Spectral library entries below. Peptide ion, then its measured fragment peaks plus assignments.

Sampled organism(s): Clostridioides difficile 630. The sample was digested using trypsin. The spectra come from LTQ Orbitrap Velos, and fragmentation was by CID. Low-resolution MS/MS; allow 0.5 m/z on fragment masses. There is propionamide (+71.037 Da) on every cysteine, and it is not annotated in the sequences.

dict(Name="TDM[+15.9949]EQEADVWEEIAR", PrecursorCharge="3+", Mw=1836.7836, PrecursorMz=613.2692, ions={
    246.19: (9, "y2"),
    316.15: 5,
    357.16: 5,
    358.20: 4,
    359.26: (16, "y3"),
    393.52: 13,
    402.32: (35, "b7-H2O(2+) or y6(2+)"),
    411.24: (6, "b7(2+)"),
    451.71: (6, "y7(2+)"),
    468.66: (15, "b8(2+)"),
    477.42: 4,
    488.33: (40, "y4"),
    489.34: (5, "y4 isotope"),
    497.35: 5,
    504.39: 6,
    507.45: 6,
    509.35: 4,
    518.30: (30, "b9(2+)"),
    527.57: 10,
    530.69: 8,
    534.50: 6,
    544.69: (4, "y9(2+)"),
    579.22: 5,
    581.44: 6,
    583.52: 5,
    585.62: 5,
    588.48: 8,
    591.58: 4,
    594.51: 10,
    595.36: 25,
    596.41: 4,
    597.46: 10,
    598.53: 5,
    599.40: (12, "y5-H2O"),
    600.61: 9,
    601.58: 16,
    602.52: 10,
    603.61: 18,
    604.40: 10,
    621.33: (7, "b5"),
    644.43: 6,
    675.71: (14, "b11(2+)"),
    676.40: 8,
    740.56: (19, "b12(2+)"),
    750.34: (15, "b6"),
    785.48: (5, "y6-H2O"),
    786.67: 10,
    793.56: 5,
    797.04: (34, "b13(2+)"),
    797.86: 4,
    803.50: (100, "y6"),
    804.53: (31, "y6 isotope"),
    806.09: 10,
    821.41: (11, "b7"),
    832.55: (41, "b14(2+)"),
    902.48: (6, "y7"),
    936.36: (60, "b8"),
    937.37: (16, "b8 isotope"),
    1017.57: (10, "y8"),
    1018.50: (4, "y8 isotope"),
    1035.40: (64, "b9"),
    1036.43: (16, "b9 isotope"),
    1221.60: (5, "b10"),
    1479.85: 5
})
Match probability: 0.99

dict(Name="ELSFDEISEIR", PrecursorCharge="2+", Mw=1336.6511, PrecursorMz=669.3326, ions={
    243.09: (6, "b2"),
    288.19: (18, "y2"),
    312.16: (8, "b3-H2O"),
    350.11: 7,
    417.30: (23, "y3"),
    431.30: (6, "y7(2+)"),
    441.24: 10,
    459.17: (10, "b4-H2O"),
    504.33: (100, "y4"),
    505.34: (18, "y4 isotope"),
    539.48: 5,
    548.49: (16, "y9(2+)"),
    553.33: 5,
    574.30: (20, "b5-H2O"),
    592.19: (10, "b5"),
    610.15: 5,
    617.43: (42, "y5"),
    618.43: (12, "y5 isotope"),
    641.25: 5,
    642.47: 8,
    647.23: 6,
    648.13: 9,
    649.07: 6,
    651.48: 34,
    652.38: 12,
    653.66: 7,
    654.62: 7,
    657.61: 17,
    658.49: 7,
    660.24: (27, "prec-H2O(2+)"),
    660.93: 15,
    703.27: (45, "b6-H2O"),
    704.39: (13, "b6-H2O isotope"),
    721.28: (6, "b6"),
    746.47: (32, "y6"),
    747.49: (10, "y6 isotope"),
    756.65: 6,
    798.52: 7,
    815.44: 6,
    816.40: (43, "b7-H2O"),
    817.38: (15, "b7-H2O isotope"),
    834.34: (13, "b7"),
    835.54: (6, "b7 isotope"),
    843.57: (5, "y7-H2O"),
    844.65: 14,
    845.60: 6,
    861.49: (57, "y7"),
    862.48: (24, "y7 isotope"),
    871.80: 17,
    872.64: 6,
    885.31: 8,
    903.44: (10, "b8-H2O"),
    904.49: 6,
    920.66: 5,
    921.51: (9, "b8"),
    1008.55: (19, "y8"),
    1009.64: (10, "y8 isotope"),
    1014.40: 9,
    1032.37: 7,
    1095.60: (48, "y9"),
    1096.60: (22, "y9 isotope"),
    1145.63: (13, "b10-H2O"),
    1146.67: (5, "b10-H2O isotope"),
    1163.59: (8, "b10")
})
Match probability: 0.99

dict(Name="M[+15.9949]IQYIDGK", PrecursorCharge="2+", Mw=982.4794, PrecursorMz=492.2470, ions={
    169.12: 7,
    204.11: (17, "y2"),
    230.14: 5,
    233.14: (32, "a2"),
    234.14: 3,
    261.11: (18, "b2"),
    263.27: 3,
    319.21: (23, "y3"),
    325.20: 3,
    389.24: (20, "b3"),
    415.23: (3, "y4-NH3"),
    423.98: 4,
    428.42: 3,
    429.35: 3,
    432.31: (14, "y4"),
    433.39: (5, "y4 isotope"),
    434.52: 4,
    437.81: 11,
    441.51: 3,
    442.58: 3,
    443.37: 3,
    450.64: 4,
    451.58: 7,
    456.34: 4,
    460.35: 100,
    461.31: 3,
    463.46: 3,
    464.51: 3,
    465.54: 3,
    466.42: 3,
    469.53: 5,
    470.50: 4,
    473.53: 21,
    474.42: 25,
    475.31: 11,
    478.18: 3,
    480.24: 5,
    482.60: 37,
    483.48: (59, "prec-H2O(2+)"),
    484.27: 5,
    552.30: (11, "b4"),
    556.18: 3,
    595.36: (46, "y5"),
    596.36: (7, "y5 isotope"),
    626.53: 3,
    627.76: 5,
    628.55: 3,
    631.76: 4,
    637.42: (5, "a5"),
    665.36: (16, "b5"),
    666.41: (3, "b5 isotope"),
    671.47: 3,
    705.42: (6, "y6-H2O"),
    706.39: (17, "y6-NH3"),
    707.41: (3, "y6-NH3 isotope"),
    716.44: 4,
    723.41: (84, "y6"),
    724.39: (15, "y6 isotope"),
    769.46: 3,
    780.41: (21, "b6"),
    781.41: (6, "b6 isotope"),
    836.52: (6, "y7"),
    837.49: 3,
    846.49: 3
})
Match probability: 0.99

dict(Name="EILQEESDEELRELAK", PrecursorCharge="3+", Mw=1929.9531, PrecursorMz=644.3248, ions={
    215.17: 1,
    242.14: 4,
    338.25: (7, "b3-H2O"),
    355.27: 2,
    371.33: 2,
    466.30: (6, "b4-H2O"),
    494.35: 1,
    520.12: (11, "y13-H2O(3+)"),
    526.08: (16, "y13(3+)"),
    552.07: (4, "y9(2+)"),
    558.13: 19,
    563.77: (48, "y14(3+)"),
    572.42: 2,
    576.72: 2,
    580.54: 1,
    583.48: 2,
    592.69: 2,
    595.48: (20, "y10(2+)"),
    596.49: 1,
    612.24: 2,
    615.27: 2,
    616.39: (3, "y5"),
    617.37: 2,
    622.68: 3,
    623.74: 3,
    625.52: 3,
    626.50: 9,
    627.67: 2,
    628.72: 3,
    629.44: 2,
    631.71: 5,
    632.66: 17,
    635.05: 11,
    636.07: 2,
    637.38: 2,
    650.86: 2,
    660.04: (31, "y11(2+)"),
    678.58: 1,
    715.62: 6,
    722.13: 2,
    723.74: 1,
    724.58: (100, "y12(2+)"),
    725.44: 3,
    771.24: 3,
    779.80: (15, "y13-H2O(2+) or y13-NH3(2+)"),
    780.45: 4,
    781.78: 3,
    788.63: (58, "y13(2+)"),
    789.48: 2,
    790.70: 1,
    793.10: 2,
    800.80: 2,
    802.66: 2,
    821.53: 1,
    827.25: 1,
    828.10: 2,
    842.78: 2,
    843.74: 4,
    845.18: (36, "y14(2+)"),
    851.09: 4,
    852.21: 3,
    859.78: 2,
    873.57: 2,
    886.80: 2
})
Match probability: 0.99

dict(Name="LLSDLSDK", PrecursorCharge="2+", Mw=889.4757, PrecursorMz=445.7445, ions={
    199.17: (19, "a2"),
    227.16: (18, "b2"),
    313.24: 1,
    314.22: 1,
    341.03: 3,
    349.14: 2,
    352.86: 1,
    357.32: 1,
    379.49: 1,
    383.71: 1,
    389.33: 1,
    400.48: 2,
    402.26: 1,
    410.28: 1,
    411.18: 2,
    413.54: 3,
    414.44: 2,
    417.36: 1,
    422.44: 2,
    423.52: 2,
    424.39: 2,
    427.42: 5,
    428.38: 6,
    429.16: (28, "b4"),
    430.15: (3, "b4 isotope"),
    431.14: 1,
    431.96: 1,
    433.21: 3,
    434.12: 3,
    436.73: (68, "prec-H2O(2+)"),
    439.17: 3,
    462.33: (2, "y4"),
    506.71: 1,
    518.40: 1,
    536.61: 2,
    537.43: 4,
    542.49: 1,
    553.54: 1,
    554.48: 1,
    560.39: 1,
    577.35: (3, "y5"),
    578.34: 2,
    579.34: 2,
    603.15: 1,
    610.56: 1,
    611.60: 2,
    642.23: 1,
    643.36: 2,
    644.39: 1,
    646.35: 1,
    664.38: (100, "y6"),
    665.34: (4, "y6 isotope"),
    758.42: 2,
    759.47: 2,
    760.48: 1,
    777.40: (5, "y7")
})
Match probability: 0.99